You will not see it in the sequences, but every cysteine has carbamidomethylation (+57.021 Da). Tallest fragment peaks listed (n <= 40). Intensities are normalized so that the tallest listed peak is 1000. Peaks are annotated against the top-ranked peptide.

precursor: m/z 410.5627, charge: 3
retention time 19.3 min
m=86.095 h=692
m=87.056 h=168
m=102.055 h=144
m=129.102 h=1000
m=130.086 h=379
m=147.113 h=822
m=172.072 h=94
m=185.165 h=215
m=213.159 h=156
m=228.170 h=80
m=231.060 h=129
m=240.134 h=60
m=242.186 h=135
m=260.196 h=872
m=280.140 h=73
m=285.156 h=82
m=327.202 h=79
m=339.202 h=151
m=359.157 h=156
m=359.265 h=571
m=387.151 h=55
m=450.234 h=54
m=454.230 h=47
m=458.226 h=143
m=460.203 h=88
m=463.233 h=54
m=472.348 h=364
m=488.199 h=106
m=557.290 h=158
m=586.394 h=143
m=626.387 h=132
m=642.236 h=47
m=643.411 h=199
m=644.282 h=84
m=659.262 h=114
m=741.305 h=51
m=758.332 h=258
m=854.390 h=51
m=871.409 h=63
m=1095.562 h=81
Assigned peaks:
m/z 86.095: imm. L/I
m/z 87.056: imm. N
m/z 102.055: imm. E
m/z 129.102: y1-H2O
m/z 130.086: y1-NH3
m/z 147.113: y1
m/z 172.072: internal GN
m/z 185.165: internal LV-CO
m/z 213.159: internal LV
m/z 228.170: b2
m/z 231.060: internal DD
m/z 242.186: y2-H2O
m/z 260.196: y2
m/z 285.156: internal GNL
m/z 327.202: internal NLV
m/z 359.157: internal KDD
m/z 359.265: y3
m/z 458.226: b4
m/z 472.348: y4
m/z 488.199: internal KDDE
m/z 557.290: y10-NH3++
m/z 586.394: y5
m/z 626.387: y6-NH3
m/z 643.411: y6
m/z 644.282: b6
m/z 741.305: b7-NH3
m/z 758.332: b7
m/z 854.390: b8-NH3
m/z 871.409: b8
Rank 1: VKDDEGNLVLK - 0.99
Mods: none
Error: -0.0 ppm
Intensity explained: 90%
Bond coverage: 8 of 10
Species: Sordaria macrospora
Residues the ladder does not order: V1-K2

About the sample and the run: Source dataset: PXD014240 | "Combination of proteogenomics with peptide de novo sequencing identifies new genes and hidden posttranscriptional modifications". The material is from Sordaria macrospora. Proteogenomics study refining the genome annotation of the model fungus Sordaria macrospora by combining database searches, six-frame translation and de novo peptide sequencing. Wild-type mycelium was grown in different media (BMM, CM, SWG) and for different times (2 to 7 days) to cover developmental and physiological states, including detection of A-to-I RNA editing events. Conditions of this sample: strain: R19027 (wild type); genotype: wild type; genome: PRJNA391581; material: mycelium; time: 7 days; medium: BMM liquid medium; method: trypsin digestion, pH 8. Protein digestion was performed with trypsin.